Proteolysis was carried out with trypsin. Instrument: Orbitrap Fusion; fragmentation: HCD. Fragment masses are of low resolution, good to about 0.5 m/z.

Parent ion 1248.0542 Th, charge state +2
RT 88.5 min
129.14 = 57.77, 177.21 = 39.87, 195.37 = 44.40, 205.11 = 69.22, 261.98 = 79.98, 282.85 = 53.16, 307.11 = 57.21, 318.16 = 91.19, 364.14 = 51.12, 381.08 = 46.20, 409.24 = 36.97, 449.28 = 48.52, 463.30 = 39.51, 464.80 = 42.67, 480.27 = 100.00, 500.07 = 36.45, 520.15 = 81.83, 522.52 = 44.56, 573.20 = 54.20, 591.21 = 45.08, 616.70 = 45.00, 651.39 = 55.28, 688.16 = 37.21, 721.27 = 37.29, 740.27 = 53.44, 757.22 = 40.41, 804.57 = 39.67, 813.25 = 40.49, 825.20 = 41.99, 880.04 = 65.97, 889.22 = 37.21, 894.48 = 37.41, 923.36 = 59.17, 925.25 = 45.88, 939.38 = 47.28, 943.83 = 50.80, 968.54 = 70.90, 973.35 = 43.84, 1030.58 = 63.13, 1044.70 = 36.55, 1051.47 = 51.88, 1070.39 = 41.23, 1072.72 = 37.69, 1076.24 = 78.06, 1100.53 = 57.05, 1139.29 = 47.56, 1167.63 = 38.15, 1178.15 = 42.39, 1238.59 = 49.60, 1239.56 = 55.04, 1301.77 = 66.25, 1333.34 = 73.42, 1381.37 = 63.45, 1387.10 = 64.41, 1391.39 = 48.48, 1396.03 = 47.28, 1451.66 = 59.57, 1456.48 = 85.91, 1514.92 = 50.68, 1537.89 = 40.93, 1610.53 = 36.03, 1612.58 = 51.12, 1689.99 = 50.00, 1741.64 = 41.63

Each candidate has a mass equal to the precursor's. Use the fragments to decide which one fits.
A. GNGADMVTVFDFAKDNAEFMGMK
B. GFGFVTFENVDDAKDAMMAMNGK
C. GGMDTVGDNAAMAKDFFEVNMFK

B, that is, GFGFVTFENVDDAKDAMMAMNGK. The matched b and y ions number 1 for A, 12 for B and 3 for C.

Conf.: 99%
Annotated peaks: 318.16 = y(3), 449.28 = y(4), 520.15 = y(5), 651.39 = y(6), 968.54 = y(9), 1167.63 = y(11), 1610.53 = y(15), 943.83 = y(17)++, 205.11 = b(2), 261.98 = b(3), 409.24 = b(4), 129.14 = y(1)-H2O, 591.21 = b(6)-H2O, 177.21 = a(2)